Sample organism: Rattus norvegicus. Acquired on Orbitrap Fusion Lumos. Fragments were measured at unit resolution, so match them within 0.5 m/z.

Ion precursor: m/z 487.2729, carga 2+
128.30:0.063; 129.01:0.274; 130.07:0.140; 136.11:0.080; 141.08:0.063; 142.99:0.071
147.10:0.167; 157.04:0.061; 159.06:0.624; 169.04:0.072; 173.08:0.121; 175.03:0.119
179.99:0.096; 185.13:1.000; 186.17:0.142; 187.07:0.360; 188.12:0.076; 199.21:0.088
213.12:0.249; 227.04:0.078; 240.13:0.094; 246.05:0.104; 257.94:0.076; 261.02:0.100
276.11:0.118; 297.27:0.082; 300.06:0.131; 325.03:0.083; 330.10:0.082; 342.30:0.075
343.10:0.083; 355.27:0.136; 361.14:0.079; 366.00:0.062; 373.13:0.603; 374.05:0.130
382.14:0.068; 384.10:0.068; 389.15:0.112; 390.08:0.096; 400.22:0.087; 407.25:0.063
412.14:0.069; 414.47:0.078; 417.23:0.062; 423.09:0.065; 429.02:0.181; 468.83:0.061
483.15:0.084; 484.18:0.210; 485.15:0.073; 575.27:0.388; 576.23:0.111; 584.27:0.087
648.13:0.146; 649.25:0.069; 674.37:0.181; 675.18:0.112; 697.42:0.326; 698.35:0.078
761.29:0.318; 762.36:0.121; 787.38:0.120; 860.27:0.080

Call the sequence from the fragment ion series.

With a charge of 2+, the precursor at m/z 487.2729 amounts to 972.531 Da as a neutral molecule.

y-ion ladder, read starting at the C-terminus, from H2O plus a proton (19.018):
y1 147.10: +128.08 = K/Q
y2 276.11: +129.01 = E
y3 373.13: +97.02 = P
y5 648.13: +275.00 = a gap (could be F + K/Q, or K/Q + M(+15.99), in either order)
y6 761.29: +113.16 = L/I
y7 860.27: +98.98 = V
Between the last y ion and the whole peptide (MH+): 113.27 = L/I

b ions: N-terminus first, starting mass one proton (1.007):
b2 213.12: +212.11 = a gap (could be D + P, or L/I + V, in either order)
b? 698.35: +485.23 = a gap that this step does not resolve
The whole peptide (MH+ - H2O) lies 257.18 above the last b ion, matching a gap (could be A + W, or E + K/Q, or R + T, in either order)

These steps get as far as LVL[gap 275.00]PE(K/Q), leaving the gaps open. L stands for leucine or isoleucine, which have the same mass.

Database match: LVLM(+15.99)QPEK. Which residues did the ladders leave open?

M(+15.99)Q accounts for the 275.00 gap (calc. 275.094).
Its calculated mass is 972.531 Da, and the precursor gives 972.531.

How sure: 99%
Ions assigned: 129.01 [y1-H2O], 147.10 [y1], 185.13 [a2], 213.12 [b2], 276.11 [y2], 373.13 [y3], 374.05 [y3 iso1], 484.18 [y4-NH3], 485.15 [y4-NH3 iso1], 584.27 [b5-NH3], 648.13 [y5], 649.25 [y5 iso1], 698.35 [b6], 761.29 [y6], 762.36 [y6 iso1], 860.27 [y7]